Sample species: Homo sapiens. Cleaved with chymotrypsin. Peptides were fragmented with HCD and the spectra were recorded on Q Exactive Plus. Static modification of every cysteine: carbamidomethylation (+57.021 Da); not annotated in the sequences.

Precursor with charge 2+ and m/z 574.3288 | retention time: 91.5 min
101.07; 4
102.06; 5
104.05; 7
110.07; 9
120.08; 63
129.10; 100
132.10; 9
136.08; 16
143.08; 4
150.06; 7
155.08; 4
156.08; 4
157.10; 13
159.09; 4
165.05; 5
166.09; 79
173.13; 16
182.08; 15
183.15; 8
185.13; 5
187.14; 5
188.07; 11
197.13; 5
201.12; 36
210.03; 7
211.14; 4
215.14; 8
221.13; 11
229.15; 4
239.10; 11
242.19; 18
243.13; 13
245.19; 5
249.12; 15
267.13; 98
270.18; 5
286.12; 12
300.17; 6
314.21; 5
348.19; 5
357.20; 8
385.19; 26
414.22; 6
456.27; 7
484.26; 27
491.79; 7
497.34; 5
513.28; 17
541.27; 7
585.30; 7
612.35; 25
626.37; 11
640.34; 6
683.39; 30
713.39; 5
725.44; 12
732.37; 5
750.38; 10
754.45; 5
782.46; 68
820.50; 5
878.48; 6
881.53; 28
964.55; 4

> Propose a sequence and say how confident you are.
GVLKPGMVVTF
Est. probability: 99%

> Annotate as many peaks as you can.
| m/z | ion |
|---|---|
| 104.05 | immonium M |
| 120.08 | immonium F |
| 129.10 | a2 |
| 155.08 | PG internal |
| 157.10 | b2 |
| 166.09 | y1 |
| 173.13 | VT-CO internal |
| 201.12 | VT internal |
| 242.19 | a3 |
| 249.12 | y2-H2O |
| 267.13 | y2 |
| 270.18 | b3 |
| 286.12 | PGM internal |
| 348.19 | y3-H2O |
| 385.19 | PGMV internal |
| 414.22 | KPGM internal |
| 484.26 | PGMVV internal |
| 491.79 | b10++ |
| 585.30 | PGMVVT internal |
| 683.39 | b7 |
| 732.37 | y7-H2O |
| 750.38 | y7 |
| 782.46 | b8 |
| 878.48 | y8 |
| 881.53 | b9 |
| 964.55 | b10-H2O |

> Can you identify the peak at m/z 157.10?
It is b2 at m/z 157.10: the first 2 residues (GV), charge 1+.

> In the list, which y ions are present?
y1, y2, y7 and y8.

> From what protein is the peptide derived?
Elongation factor 1-alpha 1 (EEF1A1, P68104), residues 270 to 280 (other genes whose proteins hold it: 1).